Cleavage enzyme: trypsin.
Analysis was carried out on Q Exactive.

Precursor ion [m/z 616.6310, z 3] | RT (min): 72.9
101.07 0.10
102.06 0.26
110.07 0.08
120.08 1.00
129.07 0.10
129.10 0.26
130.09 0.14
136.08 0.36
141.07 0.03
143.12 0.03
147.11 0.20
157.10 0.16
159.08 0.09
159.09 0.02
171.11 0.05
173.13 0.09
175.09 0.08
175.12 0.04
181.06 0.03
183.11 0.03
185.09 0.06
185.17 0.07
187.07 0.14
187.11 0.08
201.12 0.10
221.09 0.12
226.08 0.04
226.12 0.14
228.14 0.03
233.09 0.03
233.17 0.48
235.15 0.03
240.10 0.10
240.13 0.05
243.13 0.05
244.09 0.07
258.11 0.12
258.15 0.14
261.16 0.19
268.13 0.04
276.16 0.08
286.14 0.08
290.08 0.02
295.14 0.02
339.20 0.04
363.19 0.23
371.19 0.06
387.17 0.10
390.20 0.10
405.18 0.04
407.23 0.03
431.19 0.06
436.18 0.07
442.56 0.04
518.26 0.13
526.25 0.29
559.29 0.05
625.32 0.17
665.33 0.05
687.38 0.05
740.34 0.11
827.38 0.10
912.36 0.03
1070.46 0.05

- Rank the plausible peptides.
  * FIEQFINESDVYSEK	99%

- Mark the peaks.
  y1+ 147.11; y2+ 276.16; y3+ 363.19; y4+ 526.25; y5+ 625.32; y6+ 740.34; y7+ 827.38; y9+ 1070.46; b2+ 261.16; b3+ 390.20; b4+ 518.26; b5+ 665.33; y1-H2O+ 129.10; y1-NH3+ 130.09; y2-H2O+ 258.15; a2+ 233.17; internal-NE-H2O 226.08; internal-IN 228.14; internal-EQ-H2O 240.10; internal-IE 243.13; internal-NE 244.09; internal-EQ 258.11; internal-IEQ 371.19; internal-EQF-H2O 387.17; internal-EQF 405.18; immonium Q 101.07; immonium E 102.06; immonium F 120.08; immonium Y 136.08

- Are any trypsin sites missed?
  No, none.

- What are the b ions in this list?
  b2, b3, b4 and b5.